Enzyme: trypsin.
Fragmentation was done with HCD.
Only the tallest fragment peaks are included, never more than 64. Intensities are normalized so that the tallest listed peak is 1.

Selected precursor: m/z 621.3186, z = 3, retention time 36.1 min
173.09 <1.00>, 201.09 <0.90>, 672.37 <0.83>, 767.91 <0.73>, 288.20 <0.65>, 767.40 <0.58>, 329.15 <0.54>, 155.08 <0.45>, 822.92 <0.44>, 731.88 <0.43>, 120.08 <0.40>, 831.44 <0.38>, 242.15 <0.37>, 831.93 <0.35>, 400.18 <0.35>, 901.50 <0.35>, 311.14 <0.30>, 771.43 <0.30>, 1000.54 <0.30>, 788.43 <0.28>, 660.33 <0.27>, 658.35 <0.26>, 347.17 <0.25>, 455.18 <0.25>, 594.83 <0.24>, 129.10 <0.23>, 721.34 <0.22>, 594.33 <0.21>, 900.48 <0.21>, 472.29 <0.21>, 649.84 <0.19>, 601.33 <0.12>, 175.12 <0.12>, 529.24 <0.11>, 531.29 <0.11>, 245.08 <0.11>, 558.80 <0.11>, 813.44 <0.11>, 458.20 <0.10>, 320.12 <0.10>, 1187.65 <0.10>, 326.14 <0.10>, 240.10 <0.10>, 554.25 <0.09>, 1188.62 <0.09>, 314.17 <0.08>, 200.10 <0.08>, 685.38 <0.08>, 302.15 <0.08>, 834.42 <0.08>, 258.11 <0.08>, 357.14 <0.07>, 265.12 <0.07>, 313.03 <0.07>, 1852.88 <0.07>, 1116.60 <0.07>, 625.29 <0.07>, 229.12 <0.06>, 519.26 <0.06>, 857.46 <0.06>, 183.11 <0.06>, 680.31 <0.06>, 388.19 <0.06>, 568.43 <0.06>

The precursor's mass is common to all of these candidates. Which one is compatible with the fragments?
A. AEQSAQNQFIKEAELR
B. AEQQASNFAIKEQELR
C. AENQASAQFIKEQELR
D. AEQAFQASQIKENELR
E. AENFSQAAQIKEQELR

Option D: AEQAFQASQIKENELR.

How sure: 99%
Assigned peaks: 120.08 = Imm-F, 173.09 = a2, 175.12 = y1, 200.10 = internal QA, 201.09 = b2, 240.10 = internal EQ-H2O, 242.15 = internal QI, 258.11 = internal EQ, 288.20 = y2, 311.14 = b3-H2O, 329.15 = b3, 347.17 = internal QAF, 400.18 = b4, 529.24 = b5-H2O, 531.29 = y4, 558.80 = y9 2+, 594.33 = y10 2+, 594.83 = y10 2+ M+1, 649.84 = y11-NH3 2+, 658.35 = y11 2+, 660.33 = y5, 731.88 = y12 2+, 767.40 = y13 2+, 767.91 = y13 2+ M+1, 788.43 = y6, 822.92 = y14-NH3 2+, 831.44 = y14 2+, 901.50 = y7, 1116.60 = y9, 1187.65 = y10